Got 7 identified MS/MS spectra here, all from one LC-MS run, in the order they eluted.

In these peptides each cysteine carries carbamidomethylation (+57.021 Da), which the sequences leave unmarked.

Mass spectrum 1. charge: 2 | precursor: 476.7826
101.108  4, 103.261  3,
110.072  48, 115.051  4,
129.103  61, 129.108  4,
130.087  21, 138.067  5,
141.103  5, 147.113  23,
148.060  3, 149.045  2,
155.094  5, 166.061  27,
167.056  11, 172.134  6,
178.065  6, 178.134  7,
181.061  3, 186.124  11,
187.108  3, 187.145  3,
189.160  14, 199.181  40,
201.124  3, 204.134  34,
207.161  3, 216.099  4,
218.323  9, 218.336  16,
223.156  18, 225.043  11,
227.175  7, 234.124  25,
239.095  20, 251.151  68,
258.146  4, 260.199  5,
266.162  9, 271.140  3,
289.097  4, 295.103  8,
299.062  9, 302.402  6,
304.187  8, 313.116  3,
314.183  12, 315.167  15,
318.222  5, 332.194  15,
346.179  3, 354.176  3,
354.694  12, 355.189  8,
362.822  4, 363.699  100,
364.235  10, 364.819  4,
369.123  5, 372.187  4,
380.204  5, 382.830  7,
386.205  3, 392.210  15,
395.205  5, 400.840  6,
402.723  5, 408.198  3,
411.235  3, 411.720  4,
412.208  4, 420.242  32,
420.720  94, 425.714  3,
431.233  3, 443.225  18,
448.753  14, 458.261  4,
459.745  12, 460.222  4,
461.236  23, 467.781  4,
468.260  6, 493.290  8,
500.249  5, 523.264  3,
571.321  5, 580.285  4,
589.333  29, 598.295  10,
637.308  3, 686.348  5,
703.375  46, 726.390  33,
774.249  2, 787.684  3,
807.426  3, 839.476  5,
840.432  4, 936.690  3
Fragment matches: 147.113: y1; 204.134: y2; 332.194: y3; 461.236: y4; 589.333: y5; 726.390: y6; 363.699: y6(2+); 839.476: y7; 420.242: y7(2+); 227.175: b2; 364.235: b3; 129.103: y1-18; 130.087: y1-17; 186.124: y2-18; 187.108: y2-17; 314.183: y3-18; 315.167: y3-17; 443.225: y4-18; 571.321: y5-18; 354.694: y6-18(2+); 355.189: y6-17(2+); 411.235: y7-18(2+); 199.181: a2; 467.781: precursor-18(2+); 386.205: int KEQ; 395.205: int HKE; 523.264: int HKEQ; 101.108: imm. K; 110.072: imm. H
Match: ILHKEQGK (prob. 0.99)
Mods: none | Molecular formula: C42H73N13O12 | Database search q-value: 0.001

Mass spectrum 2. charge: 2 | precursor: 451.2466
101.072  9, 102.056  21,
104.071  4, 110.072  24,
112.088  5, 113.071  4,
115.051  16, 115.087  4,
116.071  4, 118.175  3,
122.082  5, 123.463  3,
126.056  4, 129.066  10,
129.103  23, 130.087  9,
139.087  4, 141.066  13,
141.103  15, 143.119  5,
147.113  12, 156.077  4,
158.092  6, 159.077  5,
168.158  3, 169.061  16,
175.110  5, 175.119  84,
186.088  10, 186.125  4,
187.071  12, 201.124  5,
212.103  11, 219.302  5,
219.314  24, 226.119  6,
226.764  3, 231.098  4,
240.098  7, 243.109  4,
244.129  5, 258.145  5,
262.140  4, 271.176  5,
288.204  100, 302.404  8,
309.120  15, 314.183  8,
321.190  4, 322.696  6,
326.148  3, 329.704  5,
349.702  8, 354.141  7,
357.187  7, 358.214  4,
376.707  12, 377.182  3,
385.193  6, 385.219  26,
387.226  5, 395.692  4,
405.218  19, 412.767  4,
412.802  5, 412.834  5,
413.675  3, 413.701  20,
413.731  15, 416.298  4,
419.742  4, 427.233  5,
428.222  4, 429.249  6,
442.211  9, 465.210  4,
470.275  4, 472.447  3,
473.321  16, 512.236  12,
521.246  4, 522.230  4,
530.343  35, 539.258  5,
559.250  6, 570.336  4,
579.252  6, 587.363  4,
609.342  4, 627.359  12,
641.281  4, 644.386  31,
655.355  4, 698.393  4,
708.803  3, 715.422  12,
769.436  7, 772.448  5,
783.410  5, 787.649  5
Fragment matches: 175.119: y1; 288.204: y2; 530.343: y3; 644.386: y4; 322.696: y4(2+); 715.422: y5; 358.214: y5(2+); 772.448: y6; 187.071: b2; 158.092: y1-17; 271.176: y2-17; 627.359: y4-17; 314.183: y4-17(2+); 698.393: y5-17; 349.702: y5-17(2+); 169.061: b2-18; 240.098: b3-18; 354.141: b4-18; 102.056: a1; 159.077: a2; 243.109: int GAN; 470.275: int NK[GG]L; 112.088: imm. R-17
Match: EGANK[GG]LR (prob. 0.99)
Mods: a diglycine remnant of ubiquitin on K5 | Molecular formula: C36H64N14O13 | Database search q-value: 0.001

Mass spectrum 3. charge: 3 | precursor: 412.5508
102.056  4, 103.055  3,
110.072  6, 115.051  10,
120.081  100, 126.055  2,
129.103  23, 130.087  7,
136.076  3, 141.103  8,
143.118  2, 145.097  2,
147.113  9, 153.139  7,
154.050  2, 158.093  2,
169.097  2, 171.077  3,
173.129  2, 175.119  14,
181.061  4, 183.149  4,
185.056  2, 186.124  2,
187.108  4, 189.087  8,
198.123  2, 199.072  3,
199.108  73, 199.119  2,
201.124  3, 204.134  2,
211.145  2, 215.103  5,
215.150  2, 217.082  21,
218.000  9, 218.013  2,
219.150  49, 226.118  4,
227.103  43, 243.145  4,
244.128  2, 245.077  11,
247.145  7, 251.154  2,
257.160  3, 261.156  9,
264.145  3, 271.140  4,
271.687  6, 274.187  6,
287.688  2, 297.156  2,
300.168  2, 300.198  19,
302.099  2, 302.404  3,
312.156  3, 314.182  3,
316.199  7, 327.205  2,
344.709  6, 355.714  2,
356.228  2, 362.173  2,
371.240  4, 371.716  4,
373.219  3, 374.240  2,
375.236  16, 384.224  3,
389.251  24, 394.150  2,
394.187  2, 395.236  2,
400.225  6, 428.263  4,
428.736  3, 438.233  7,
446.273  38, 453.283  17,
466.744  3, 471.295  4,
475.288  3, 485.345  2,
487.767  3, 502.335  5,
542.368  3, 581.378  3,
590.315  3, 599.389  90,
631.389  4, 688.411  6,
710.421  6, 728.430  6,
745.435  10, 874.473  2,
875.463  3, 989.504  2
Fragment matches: 175.119: y1; 274.187: y2; 375.236: y3; 446.273: y4; 688.411: y5; 344.709: y5(2+); 745.435: y6; 373.219: y6(2+); 874.473: y7; 989.504: y8; 247.145: b2; 362.173: b3; 158.093: y1-17; 257.160: y2-17; 428.263: y4-18; 428.736: y7-18(2+); 219.150: a2; 302.099: int DEG; 102.056: imm. E; 120.081: imm. F
Match: FVDEGK[GG]ATVR (prob. 0.99)
Mods: a diglycine remnant of ubiquitin on K6 | Molecular formula: C53H86N16O18 | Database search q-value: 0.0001

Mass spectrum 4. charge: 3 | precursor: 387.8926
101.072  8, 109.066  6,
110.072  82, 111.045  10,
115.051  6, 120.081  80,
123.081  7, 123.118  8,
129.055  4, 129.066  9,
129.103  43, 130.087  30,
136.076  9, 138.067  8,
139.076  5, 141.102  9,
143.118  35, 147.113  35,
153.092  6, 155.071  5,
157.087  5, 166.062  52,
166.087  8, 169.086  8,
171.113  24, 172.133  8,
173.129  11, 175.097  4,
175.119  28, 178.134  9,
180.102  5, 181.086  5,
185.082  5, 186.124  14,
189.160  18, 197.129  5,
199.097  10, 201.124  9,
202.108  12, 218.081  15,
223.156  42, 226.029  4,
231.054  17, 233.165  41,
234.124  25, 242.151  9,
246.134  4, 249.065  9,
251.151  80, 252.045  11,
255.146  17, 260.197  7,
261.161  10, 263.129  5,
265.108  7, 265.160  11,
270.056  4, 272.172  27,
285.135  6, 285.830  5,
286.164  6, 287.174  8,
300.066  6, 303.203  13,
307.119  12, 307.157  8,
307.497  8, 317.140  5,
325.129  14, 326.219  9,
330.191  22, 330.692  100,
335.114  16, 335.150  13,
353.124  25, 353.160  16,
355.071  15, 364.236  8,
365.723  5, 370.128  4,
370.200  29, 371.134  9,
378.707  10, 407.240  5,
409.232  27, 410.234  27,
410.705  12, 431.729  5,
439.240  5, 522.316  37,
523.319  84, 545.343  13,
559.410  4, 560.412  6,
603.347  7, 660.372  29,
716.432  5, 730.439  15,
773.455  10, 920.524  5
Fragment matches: 147.113: y1; 303.203: y3; 545.343: y4; 660.372: y5; 330.692: y5(2+); 773.455: y6; 920.524: y7; 129.066: b2; 242.151: b3; 129.103: y1-18; 130.087: y1-17; 101.072: a2; 120.081: imm. F
Match: AGLFIDK[GG]GVK (prob. 0.99)
Mods: a diglycine remnant of ubiquitin on K7 | Molecular formula: C53H88N14O15 | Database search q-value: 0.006

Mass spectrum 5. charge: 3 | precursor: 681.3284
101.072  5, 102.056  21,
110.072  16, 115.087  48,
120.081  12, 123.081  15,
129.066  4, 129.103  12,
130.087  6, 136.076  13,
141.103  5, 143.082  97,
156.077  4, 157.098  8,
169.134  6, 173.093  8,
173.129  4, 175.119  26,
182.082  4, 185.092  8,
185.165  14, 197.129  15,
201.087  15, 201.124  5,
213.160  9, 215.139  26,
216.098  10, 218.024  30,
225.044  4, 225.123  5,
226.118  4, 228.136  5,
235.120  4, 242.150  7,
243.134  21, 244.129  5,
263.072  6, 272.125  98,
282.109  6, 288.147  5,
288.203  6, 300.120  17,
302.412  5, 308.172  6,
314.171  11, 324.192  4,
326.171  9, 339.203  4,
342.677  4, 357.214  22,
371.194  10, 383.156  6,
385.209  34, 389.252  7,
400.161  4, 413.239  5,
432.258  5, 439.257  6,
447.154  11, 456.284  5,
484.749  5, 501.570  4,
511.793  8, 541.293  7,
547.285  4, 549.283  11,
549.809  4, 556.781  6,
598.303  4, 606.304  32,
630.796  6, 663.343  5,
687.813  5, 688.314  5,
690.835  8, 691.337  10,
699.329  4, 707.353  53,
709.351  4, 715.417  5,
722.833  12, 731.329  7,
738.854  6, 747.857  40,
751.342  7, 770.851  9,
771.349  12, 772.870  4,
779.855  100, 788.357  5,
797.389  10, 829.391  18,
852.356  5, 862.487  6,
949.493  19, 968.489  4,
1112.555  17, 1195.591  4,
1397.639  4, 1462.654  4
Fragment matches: 175.119: y1; 288.203: y2; 389.252: y3; 549.283: y4; 606.304: y5; 707.353: y6; 949.493: y7; 1112.555: y8; 556.781: y8(2+); 687.813: y10(2+); 731.329: y11(2+); 779.855: y12(2+); 829.391: y13(2+); 143.082: b2; 272.125: b3; 385.209: b4; 1195.591: y9-64; 699.329: y11-64(2+); 747.857: y12-64(2+); 770.851: y12-18(2+); 771.349: y12-17(2+); 797.389: y13-64(2+); 115.087: a2; 244.129: a3; 357.214: a4; 157.098: int PS-28; 169.134: int VP-28; 173.093: int AE-28; 185.092: int PS; 185.165: int IV-28; 197.129: int VP; 201.087: int AE; 213.160: int IV; 215.139: int TL; 225.123: int EI-18; 243.134: int EI; 263.072: int DM[Oxidation]; 282.109: int PSD-18; 300.120: int PSD; 314.171: int AEI; 413.239: int AEIV; 439.257: int EIVP; 447.154: int PSDM[Oxidation]; 852.356: int PSDM[Oxidation]YK[GG]; 102.056: imm. E; 136.076: imm. Y; 688.314: y10(2+) 13C
Match: AAEIVPSDM[Oxidation]YK[GG]TGCTLR (prob. 0.99)
Mods: oxidation on M9 and a diglycine remnant of ubiquitin on K11 | Molecular formula: C85H140N24O30S2 | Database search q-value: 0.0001

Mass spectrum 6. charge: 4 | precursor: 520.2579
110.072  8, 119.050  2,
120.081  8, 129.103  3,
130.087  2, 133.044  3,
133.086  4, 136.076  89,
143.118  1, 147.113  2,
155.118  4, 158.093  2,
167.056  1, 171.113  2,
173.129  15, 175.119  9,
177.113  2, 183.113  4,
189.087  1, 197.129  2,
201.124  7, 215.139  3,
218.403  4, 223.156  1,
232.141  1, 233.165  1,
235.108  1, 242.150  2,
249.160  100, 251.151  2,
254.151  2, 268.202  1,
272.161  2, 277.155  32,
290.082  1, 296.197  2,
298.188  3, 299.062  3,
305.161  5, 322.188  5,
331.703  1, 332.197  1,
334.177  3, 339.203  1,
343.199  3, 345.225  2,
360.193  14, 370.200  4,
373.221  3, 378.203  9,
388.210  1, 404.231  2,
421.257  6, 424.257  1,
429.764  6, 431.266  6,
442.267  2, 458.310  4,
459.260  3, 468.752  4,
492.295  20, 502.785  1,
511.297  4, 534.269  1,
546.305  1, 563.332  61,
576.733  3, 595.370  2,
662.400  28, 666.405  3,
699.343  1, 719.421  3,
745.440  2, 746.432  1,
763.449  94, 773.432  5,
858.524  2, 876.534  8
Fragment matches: 175.119: y1; 232.141: y2; 345.225: y3; 458.310: y4; 595.370: y5; 298.188: y5(2+); 666.405: y6; 251.151: b2; 388.210: b3; 576.733: b9(2+); 158.093: y1-17; 370.200: b3-18; 223.156: a2; 110.072: imm. H; 120.081: imm. F; 133.044: imm. C(cam)
Match: HIHVCCETDFIAHLLGR (prob. 0.90)
Mods: only the fixed ones | Molecular formula: C90H140N28O25S2 | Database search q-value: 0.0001
Probable second peptide in the scan: YLTVAAVFR (2+), giving 277.155: b2; 322.188: y2; 378.203: b3; 421.257: y3; 492.295: y4; 563.332: y5; 662.400: y6; 763.449: y7; 876.534: y8

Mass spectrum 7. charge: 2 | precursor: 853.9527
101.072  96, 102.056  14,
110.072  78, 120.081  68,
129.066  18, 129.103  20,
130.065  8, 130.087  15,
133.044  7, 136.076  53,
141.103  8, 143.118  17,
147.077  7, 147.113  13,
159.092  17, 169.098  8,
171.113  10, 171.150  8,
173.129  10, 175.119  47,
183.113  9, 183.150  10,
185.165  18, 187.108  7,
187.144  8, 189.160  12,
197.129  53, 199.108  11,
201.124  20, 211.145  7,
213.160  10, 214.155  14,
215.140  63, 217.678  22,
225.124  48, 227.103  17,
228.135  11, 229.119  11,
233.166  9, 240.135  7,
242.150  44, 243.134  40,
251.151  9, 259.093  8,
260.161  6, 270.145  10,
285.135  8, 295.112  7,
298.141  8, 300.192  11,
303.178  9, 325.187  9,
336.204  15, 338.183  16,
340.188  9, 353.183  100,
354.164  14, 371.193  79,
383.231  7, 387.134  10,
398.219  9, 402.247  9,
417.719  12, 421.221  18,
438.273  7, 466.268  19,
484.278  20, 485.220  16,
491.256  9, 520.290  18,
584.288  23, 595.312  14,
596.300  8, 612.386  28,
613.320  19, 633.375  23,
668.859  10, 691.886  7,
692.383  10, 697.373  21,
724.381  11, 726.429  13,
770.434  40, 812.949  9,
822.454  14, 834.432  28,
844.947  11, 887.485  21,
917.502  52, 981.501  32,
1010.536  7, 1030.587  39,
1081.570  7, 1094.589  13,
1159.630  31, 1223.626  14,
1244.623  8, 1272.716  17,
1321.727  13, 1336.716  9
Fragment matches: 175.119: y1; 338.183: y2; 485.220: y3; 584.288: y4; 697.373: y5; 834.432: y6; 417.719: y6(2+); 981.501: y7; 491.256: y7(2+); 1094.589: y8; 1223.626: y9; 1336.716: y10; 668.859: y10(2+); 243.134: b2; 371.193: b3; 484.278: b4; 613.320: b5; 1010.536: b8; 421.221: y3-64; 520.290: y4-64; 633.375: y5-64; 770.434: y6-64; 917.502: y7-64; 1030.587: y8-64; 1159.630: y9-64; 1272.716: y10-64; 724.381: y11-17(2+); 225.124: b2-18; 353.183: b3-18; 354.164: b3-17; 466.268: b4-18; 595.312: b5-18; 596.300: b5-17; 102.056: a1; 215.140: a2; 844.947: precursor-18(2+); 185.165: int LV-28; 213.160: int LV; 214.155: int LQ-28; 242.150: int LQ; 251.151: int HL; 285.135: int FH; 398.219: int IFH; 101.072: imm. Q; 110.072: imm. H; 120.081: imm. F; 136.076: imm. Y
Match: ELQLEIFHLVM[Oxidation]YR (prob. 0.99)
Mods: oxidation on M11 | Molecular formula: C79H123N19O21S | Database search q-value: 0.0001

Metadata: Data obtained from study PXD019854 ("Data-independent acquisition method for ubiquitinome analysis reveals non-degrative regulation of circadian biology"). Sample from Homo sapiens. Experimental condition: strain: U2OS; material: cells; treatment: MG132 (proteasome inhibitor); dose: 10 µM; time: 4 h; medium: DMEM with 10% fetal bovine serum; extract: diGly (K-ε-GG) antibody enrichment; fraction: pool P1. enzyme=trypsin. Which instrument and fragmentation? Q Exactive and HCD.